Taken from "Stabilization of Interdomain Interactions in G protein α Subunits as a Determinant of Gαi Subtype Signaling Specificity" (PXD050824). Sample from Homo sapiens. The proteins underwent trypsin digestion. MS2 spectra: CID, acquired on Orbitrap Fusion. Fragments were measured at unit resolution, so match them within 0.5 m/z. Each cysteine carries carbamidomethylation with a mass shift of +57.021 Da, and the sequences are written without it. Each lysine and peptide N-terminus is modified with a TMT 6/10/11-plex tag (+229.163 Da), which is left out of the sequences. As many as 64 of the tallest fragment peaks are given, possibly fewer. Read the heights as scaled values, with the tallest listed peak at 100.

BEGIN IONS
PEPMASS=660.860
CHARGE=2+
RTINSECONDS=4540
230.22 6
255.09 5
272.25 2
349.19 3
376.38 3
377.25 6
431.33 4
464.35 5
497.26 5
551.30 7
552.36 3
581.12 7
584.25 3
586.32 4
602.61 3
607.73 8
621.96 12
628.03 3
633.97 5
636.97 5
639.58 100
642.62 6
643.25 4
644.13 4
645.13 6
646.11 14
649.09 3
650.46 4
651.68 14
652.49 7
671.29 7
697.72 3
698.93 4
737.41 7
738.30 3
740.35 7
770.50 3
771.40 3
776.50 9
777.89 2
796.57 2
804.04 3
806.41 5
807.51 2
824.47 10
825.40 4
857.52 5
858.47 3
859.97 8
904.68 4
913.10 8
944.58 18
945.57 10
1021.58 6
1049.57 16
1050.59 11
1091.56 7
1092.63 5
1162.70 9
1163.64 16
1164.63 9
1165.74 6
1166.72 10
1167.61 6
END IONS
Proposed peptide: FSSVSSPQPR
ID confidence: 0.99
Lower-ranked matches: none close
Modifications: only the fixed ones
Backbone bonds with an ion: 7 of 9
Species: Homo sapiens
Observed mass: 1319.705 Da
Residues the ladder does not order: P7-Q8, P9-R10
Peaks accounted for: 944.58: y9 | 1049.57: b8 | 651.68: p-H2O^2+ | 1050.59: b8 isotope | 945.57: y9 isotope | 824.47: b6 | 737.41: b5 | 671.29: y6 | 551.30: b3 | 377.25: b1 | 1021.58: a8 | 497.26: y4 | 806.41: b6-H2O | 857.52: y8 | 255.09: y2-NH3 | 464.35: b2 | 650.46: b4 | 825.40: b6 isotope | 770.50: y7 | 738.30: b5 isotope | 349.19: a1 | 858.47: y8 isotope | 584.25: y5 | 552.36: b3 isotope | 807.51: b6-H2O isotope | 272.25: y2